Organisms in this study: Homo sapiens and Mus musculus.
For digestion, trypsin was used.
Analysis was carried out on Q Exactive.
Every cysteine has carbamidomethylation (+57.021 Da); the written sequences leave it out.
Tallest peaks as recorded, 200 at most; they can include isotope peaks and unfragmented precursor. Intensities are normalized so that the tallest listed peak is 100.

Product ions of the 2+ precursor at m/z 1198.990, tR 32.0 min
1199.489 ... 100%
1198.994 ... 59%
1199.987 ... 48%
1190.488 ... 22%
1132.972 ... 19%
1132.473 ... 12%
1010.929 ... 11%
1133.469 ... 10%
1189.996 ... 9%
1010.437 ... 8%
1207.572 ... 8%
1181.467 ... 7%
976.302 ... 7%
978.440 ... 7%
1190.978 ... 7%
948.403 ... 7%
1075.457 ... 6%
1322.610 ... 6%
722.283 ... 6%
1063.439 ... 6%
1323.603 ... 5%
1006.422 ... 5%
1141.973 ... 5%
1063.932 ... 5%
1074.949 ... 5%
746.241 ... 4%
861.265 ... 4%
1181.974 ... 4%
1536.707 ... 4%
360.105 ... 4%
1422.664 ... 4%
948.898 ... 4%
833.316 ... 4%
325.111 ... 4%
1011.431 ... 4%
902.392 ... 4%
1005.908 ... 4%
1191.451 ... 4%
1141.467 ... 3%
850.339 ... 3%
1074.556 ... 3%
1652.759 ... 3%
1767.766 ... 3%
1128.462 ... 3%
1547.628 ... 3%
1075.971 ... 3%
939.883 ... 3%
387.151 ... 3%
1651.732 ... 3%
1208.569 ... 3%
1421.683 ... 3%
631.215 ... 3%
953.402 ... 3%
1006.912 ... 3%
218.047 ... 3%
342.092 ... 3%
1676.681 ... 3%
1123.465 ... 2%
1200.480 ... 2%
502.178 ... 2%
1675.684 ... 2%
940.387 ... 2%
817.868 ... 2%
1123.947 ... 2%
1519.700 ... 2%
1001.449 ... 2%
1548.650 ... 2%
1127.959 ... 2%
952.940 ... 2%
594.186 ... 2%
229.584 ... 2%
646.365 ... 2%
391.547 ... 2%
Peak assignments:
  594.186 y5+
  722.283 y6+
  850.339 y7+
  978.440 y8+
  1207.572 y10+
  1322.610 y11+
  1421.683 y12+
  1536.707 y13+
  1651.732 y14+
  948.403 y16++
  1005.908 y17++
  1063.439 y18++
  1127.959 y19++
  387.151 b4+
  502.178 b5+
  631.215 b6+
  746.241 b7+
  861.265 b8+
  976.302 b9+
  1547.628 b14+
  1675.684 b15+
  902.392 b16++
  952.940 b17++
  1010.437 b18++
  1074.949 b19++
  1132.473 b20++
  360.105 y3-H2O+
  833.316 y7-NH3+
  1519.700 y13-NH3+
  817.868 y14-NH3++
  939.883 y16-NH3++
  1001.449 b18-H2O++
  1123.465 b20-H2O++
  1123.947 b20-NH3++
  1189.996 precursor-H2O++
  1190.488 precursor-NH3++
  1198.994 precursor++
  940.387 y16-NH3++ M+1
  948.898 y16++ M+1
  1063.932 y18++ M+1
  1075.457 b19++ M+1
  1128.462 y19++ M+1
  1132.972 b20++ M+1
  1133.469 b20++ M+2
  1199.489 precursor++ M+1
  1199.987 precursor++ M+2
  1200.480 precursor++ M+3
  1208.569 y10+ M+1
  1323.603 y11+ M+1
  1676.681 b15+ M+1
First choice: AAEDDEDDDVDTKKQKTDEDD, probability 99%
Modified residues: none
Theoretical neutral mass: 2395.9623 Da
Matched intensity: 84%
Cleavages seen: 18 of 20
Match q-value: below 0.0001
From protein: Prothymosin alpha (PTMA, P06454)
Protein's organism: Homo sapiens
Order not fixed by the main ion series: T12-K13